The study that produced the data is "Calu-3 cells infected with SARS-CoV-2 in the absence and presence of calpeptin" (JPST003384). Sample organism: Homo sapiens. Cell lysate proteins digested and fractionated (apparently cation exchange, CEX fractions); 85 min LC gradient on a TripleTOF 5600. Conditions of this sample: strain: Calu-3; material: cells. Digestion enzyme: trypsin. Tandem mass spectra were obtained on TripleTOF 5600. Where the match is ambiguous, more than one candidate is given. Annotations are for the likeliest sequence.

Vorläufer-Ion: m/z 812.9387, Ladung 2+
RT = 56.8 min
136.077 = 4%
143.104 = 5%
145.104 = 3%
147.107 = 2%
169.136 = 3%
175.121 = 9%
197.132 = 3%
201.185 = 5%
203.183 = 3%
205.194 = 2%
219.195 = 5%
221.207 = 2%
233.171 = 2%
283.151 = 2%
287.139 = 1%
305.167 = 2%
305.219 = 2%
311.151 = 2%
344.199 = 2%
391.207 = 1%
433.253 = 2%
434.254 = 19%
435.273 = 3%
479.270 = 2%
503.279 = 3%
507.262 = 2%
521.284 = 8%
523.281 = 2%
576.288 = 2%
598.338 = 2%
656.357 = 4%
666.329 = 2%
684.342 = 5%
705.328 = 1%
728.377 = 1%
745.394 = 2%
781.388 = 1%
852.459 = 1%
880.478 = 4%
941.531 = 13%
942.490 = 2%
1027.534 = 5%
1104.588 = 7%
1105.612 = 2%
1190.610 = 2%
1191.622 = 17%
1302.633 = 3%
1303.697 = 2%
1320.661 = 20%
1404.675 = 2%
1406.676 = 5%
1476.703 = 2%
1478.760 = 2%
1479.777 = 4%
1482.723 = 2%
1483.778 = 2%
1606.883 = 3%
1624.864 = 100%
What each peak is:
m/z 1624.864: prec
m/z 434.254: b1
m/z 1191.622: y9
m/z 941.531: y7
m/z 175.121: y1
m/z 521.284: b2
m/z 1104.588: y8
m/z 684.342: b3
m/z 1027.534: b6
m/z 656.357: a3
m/z 136.077: imm(Y)
m/z 880.478: b5
m/z 503.279: b2-18
m/z 435.273: y3
m/z 745.394: y5
m/z 598.338: y4
m/z 1190.610: b7
m/z 1303.697: b8
m/z 344.199: internal PVF
m/z 507.262: internal YPVF
m/z 666.329: b3-18
m/z 728.377: y5-17
Rank 1: [iTRAQ8plex]-ESYPVFYLFR, 0.99
Precursor mass error: +1.5 ppm | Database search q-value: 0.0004 | Protein's organism: Homo sapiens | Measured neutral mass: 1623.863 Da | Order not fixed by the main ion series: P4-V5